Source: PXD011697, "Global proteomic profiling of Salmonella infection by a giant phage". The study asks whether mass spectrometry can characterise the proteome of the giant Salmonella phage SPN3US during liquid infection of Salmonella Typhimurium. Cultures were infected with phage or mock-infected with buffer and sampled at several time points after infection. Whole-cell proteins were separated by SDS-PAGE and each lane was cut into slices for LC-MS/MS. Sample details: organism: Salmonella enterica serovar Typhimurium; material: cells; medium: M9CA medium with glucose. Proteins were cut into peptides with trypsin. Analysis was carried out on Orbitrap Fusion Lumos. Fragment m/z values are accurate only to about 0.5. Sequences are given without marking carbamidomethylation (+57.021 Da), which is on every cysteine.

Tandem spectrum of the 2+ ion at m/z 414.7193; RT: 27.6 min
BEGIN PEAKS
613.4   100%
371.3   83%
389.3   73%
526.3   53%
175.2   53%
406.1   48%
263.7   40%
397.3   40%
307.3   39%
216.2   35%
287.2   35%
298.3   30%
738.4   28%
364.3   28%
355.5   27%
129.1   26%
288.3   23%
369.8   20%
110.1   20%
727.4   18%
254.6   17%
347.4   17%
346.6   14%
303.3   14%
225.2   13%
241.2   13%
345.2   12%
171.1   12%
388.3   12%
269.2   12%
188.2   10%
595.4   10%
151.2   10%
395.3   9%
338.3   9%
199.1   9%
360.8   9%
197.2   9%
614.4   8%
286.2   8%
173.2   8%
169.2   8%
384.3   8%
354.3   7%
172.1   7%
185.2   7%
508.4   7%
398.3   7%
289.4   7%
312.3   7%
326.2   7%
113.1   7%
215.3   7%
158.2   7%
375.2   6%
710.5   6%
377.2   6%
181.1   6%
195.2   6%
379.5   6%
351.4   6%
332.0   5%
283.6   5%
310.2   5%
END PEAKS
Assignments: y1 +R (175.2), y2 +I (288.3), y3 +T (389.3), y4 +H (526.3), y4++ (263.7), y5 +S (613.4), y5++ (307.3), y6 +N (727.4), y6++ (364.3), b2 +TN (216.2), b3 +S (303.3), y1-NH3 (158.2), y3-H2O (371.3), y4-H2O (508.4), y5-H2O (595.4), y6-NH3 (710.5), b2-NH3 (199.1), b3-NH3 (286.2), a2 (188.2), p-H2O++ (406.1), H immonium (110.1), y5 isotope (614.4)
Putative IDs: {"TNSHTIR": 0.99}
PTMs: none | Elemental formula: C33H57N13O12 | Theoretical neutral mass: 827.4250 Da | Error: -1.1 ppm | Explained intensity: 57% | Backbone bonds with an ion: 6 of 6 | Neutral mass: 827.424 Da | Cleavage: one end was not made by the enzyme | Order taken from the database: none